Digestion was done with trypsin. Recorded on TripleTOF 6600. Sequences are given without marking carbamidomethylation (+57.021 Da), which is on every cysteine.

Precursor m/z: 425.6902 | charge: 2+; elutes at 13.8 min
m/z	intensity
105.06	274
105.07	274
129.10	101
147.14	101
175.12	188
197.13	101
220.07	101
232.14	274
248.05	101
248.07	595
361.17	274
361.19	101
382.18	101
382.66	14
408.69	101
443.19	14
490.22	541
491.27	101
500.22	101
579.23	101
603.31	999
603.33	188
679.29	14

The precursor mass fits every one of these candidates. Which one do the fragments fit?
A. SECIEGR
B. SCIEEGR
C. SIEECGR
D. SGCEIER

(B)
In terms of matched b and y ions, the counts are 4 for A, 7 for B, 3 for C and 2 for D.

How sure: almost certain, 99%
Assignments: 175.12 (y1), 232.14 (y2), 248.07 (b2), 361.19 (y3), 382.18 (y6++), 490.22 (y4), 603.31 (y5)